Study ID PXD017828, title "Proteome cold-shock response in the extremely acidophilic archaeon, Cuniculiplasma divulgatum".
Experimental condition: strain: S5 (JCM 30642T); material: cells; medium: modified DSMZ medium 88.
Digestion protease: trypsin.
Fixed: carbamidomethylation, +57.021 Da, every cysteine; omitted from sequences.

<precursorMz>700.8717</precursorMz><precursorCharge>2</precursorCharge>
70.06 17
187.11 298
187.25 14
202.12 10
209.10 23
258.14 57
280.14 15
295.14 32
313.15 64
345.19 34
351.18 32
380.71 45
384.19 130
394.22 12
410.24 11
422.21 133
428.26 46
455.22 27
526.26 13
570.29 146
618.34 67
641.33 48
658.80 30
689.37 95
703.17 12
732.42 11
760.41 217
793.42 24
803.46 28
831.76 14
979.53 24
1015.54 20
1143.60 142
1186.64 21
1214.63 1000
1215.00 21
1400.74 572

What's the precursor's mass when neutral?
1399.729 Da, the result of (m/z minus 1.00728) times 2.

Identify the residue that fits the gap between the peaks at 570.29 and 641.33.
With a residue mass of 71.04, alanine (A) matches the gap of 71.04.

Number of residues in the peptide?
A total of 16 residues.

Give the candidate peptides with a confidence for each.
HAAAAPVAAAPSQAPA
P(correct): 0.99

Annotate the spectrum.
mz,ion
187.11,y2+
258.14,y3+
570.29,y6+
641.33,y7+
979.53,y11+
209.10,b2+
280.14,b3+
351.18,b4+
422.21,b5+
618.34,b7+
689.37,b8+
345.19,b8++
760.41,b9+
380.71,b9++
1015.54,b12+
1143.60,b13+
1214.63,b14+
455.22,y5-H2O+
394.22,a5+
732.42,a9+
1186.64,a14+
295.14,PSQ-H2O internal
313.15,PSQ internal
384.19,APSQ internal
410.24,PVAAA internal

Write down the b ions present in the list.
b2, b3, b4, b5, b7, b8, b9, b12, b13 and b14.

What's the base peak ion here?
The signal at m/z 1214.63 is annotated b14+: the first 14 residues (HAAAAPVAAAPSQA), charge 1+.

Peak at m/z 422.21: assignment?
m/z 422.21 is labelled b5+, which refers to the first 5 residues (HAAAA), charge 1+.

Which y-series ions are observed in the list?
y2, y3, y6, y7 and y11.